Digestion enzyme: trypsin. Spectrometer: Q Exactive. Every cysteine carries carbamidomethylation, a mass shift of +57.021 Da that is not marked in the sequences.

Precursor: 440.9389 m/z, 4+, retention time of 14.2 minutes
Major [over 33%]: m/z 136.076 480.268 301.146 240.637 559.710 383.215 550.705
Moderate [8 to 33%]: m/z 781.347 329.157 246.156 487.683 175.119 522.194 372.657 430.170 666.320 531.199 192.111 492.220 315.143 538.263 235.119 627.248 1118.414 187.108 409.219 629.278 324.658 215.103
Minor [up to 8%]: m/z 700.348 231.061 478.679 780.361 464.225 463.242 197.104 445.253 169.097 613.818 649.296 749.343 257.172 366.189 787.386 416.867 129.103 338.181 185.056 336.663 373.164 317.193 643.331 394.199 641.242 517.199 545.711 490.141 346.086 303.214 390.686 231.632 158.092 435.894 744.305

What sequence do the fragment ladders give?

The neutral mass calculated from the precursor m/z 440.9389 and charge 4+ is 1759.726 Da.

Starting from water plus a proton (19.018), the y series reads from the C-terminus:
y1 175.119: +156.101 = R
y2 246.156: +71.037 = A
y3 383.215: +137.059 = H
y4 480.268: +97.053 = P
y5 643.331: +163.063 = Y
y6 700.348: +57.017 = G
y7 787.386: +87.038 = S
Difference between MH+ and the last y ion: 973.35 = a gap of unknown composition

b series, N-terminal residue first, counted from a proton (1.007):
b 329.157: +328.150 = a gap of unknown composition
b 492.220: +163.063 = Y
b 629.278: +137.058 = H
b 744.305: +115.027 = D
b 1118.414: +374.109 = a gap of unknown composition

From b 744.305, y 787.386 and the neutral mass: 230.05 = a gap consistent with D + D

Sequence with mass gaps: [328.150 Da]YHD[230.05 Da]SGYPHAR.

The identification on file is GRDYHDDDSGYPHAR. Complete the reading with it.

GRD accounts for the 328.150 gap (calc. 328.150).
DD accounts for the 230.05 gap (calc. 230.054).
Its calculated mass is 1759.730 Da, and the precursor gives 1759.726.

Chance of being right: 99%
Peak identities:
| m/z | ion |
|---|---|
| 136.076 | Imm-Y |
| 158.092 | y1-NH3 |
| 175.119 | y1 |
| 192.111 | y3++ |
| 197.104 | b2-NH3 |
| 231.061 | int. DD |
| 235.119 | int. PH |
| 240.637 | y4++ |
| 246.156 | y2 |
| 315.143 | b5++ |
| 329.157 | b3 |
| 346.086 | int. DDD |
| 366.189 | y3-NH3 |
| 372.657 | b6++ |
| 383.215 | y3 |
| 394.199 | y7++ |
| 430.170 | b7++ |
| 463.242 | y4-NH3 |
| 464.225 | a4 |
| 478.679 | b8-H2O++ |
| 480.268 | y4 |
| 487.683 | b8++ |
| 492.220 | b4 |
| 522.194 | b9-H2O++ |
| 531.199 | b9++ |
| 550.705 | b10-H2O++ |
| 559.710 | b10++ |
| 629.278 | b5 |
| 641.242 | b11++ |
| 643.331 | y5 |
| 700.348 | y6 |
| 744.305 | b6 |
| 787.386 | y7 |
| 1118.414 | b10 |